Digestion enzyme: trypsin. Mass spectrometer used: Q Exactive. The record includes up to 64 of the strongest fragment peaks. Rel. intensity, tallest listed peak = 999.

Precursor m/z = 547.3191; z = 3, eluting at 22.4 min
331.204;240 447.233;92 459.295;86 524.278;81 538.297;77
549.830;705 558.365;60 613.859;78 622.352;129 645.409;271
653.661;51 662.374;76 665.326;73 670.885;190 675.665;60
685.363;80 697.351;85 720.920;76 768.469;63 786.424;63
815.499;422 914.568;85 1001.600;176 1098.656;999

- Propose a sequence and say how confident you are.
  VTVNGAPSVGISVKPSK (0.99)

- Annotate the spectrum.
  1098.656 [y(11)]; 549.830 [y(11) 2+]; 815.499 [y(8)]; 670.885 [y(14) 2+]; 1001.600 [y(10)]; 459.295 [y(4)]; 914.568 [y(9)]; 524.278 [b(6)-H2O]; 613.859 [y(13) 2+]; 662.374 [y(14)-NH3 2+]; 558.365 [y(5)]